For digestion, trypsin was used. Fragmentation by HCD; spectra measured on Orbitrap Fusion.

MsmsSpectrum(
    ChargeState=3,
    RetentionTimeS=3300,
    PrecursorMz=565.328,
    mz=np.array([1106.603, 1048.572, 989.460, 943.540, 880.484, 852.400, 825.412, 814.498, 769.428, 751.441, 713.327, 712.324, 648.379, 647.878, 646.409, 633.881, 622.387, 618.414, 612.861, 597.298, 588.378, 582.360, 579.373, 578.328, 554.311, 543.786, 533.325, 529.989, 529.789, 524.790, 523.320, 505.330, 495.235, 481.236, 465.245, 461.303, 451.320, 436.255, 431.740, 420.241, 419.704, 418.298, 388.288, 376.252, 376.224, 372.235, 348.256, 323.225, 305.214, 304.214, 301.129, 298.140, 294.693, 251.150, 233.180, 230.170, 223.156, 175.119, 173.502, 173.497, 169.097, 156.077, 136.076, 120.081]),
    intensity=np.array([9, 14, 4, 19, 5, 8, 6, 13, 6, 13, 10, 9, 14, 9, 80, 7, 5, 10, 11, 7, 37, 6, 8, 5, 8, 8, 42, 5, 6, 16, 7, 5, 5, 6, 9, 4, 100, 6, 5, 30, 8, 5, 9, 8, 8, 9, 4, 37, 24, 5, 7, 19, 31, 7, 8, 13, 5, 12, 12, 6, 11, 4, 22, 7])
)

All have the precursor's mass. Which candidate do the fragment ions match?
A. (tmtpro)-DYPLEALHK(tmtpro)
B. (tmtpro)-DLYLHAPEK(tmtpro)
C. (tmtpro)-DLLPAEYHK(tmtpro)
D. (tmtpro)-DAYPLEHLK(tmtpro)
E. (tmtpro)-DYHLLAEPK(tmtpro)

Pick C, (tmtpro)-DLLPAEYHK(tmtpro). The number of matched b and y ions is 5 for A, 3 for B, 14 for C, 2 for D and 2 for E.

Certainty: 0.99
Peak identities: y1 = 451.320; y2 = 588.378; y2^2 = 294.693; y3 = 751.441; y3^2 = 376.224; y4 = 880.484; y6 = 1048.572; y6^2 = 524.790; b1 = 420.241; b2 = 533.325; b3 = 646.409; b5 = 814.498; b6 = 943.540; b7 = 1106.603; y4-18^2 = 431.740; a2 = 505.330; a3 = 618.414; internal-PA = 169.097; internal-PAE = 298.140; internal-YH = 301.129; immonium Y = 136.076; cleaved tag = 305.214